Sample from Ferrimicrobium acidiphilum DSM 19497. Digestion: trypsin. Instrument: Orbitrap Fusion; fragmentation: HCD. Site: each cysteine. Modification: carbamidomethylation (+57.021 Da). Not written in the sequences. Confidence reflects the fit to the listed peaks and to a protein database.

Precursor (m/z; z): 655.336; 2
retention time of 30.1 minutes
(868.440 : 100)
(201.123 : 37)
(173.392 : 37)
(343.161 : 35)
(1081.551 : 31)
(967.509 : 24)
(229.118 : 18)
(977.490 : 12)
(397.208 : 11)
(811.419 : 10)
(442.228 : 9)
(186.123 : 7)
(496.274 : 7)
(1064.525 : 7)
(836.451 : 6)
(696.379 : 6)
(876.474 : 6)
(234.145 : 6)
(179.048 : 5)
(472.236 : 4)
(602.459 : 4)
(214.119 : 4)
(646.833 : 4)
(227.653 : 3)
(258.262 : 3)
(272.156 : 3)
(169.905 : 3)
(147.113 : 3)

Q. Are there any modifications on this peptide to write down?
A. None.

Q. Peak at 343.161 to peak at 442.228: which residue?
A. A residue mass of 99.068, that of valine (V), matches the observed gap of 99.067.

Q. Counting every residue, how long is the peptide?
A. Residues: 12.

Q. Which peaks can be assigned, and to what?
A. {"y1+ +K": 147.11, "y2+ +S": 234.15, "y3+ +Y": 397.21, "y4+ +V": 496.27, "y7+ +DTV": 811.42, "y8+ +G": 868.44, "y9+ +V": 967.51, "y10+ +N": 1081.55, "b2+ +DI": 229.12, "b3+ +N": 343.16, "b4+ +V": 442.23, "y10-NH3+": 1064.53, "a2+": 201.12, "internal-NV-CO": 186.12, "internal-NV": 214.12}

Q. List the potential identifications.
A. DINVGDTVVYSK
Match confidence: almost certain, 99%

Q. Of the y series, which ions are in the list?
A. y1, y2, y3, y4, y7, y8, y9 and y10.

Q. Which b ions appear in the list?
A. b2, b3 and b4.

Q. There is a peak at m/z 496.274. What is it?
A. m/z 496.274 corresponds to y4+, i.e. the last 4 residues (VYSK), charge 1+.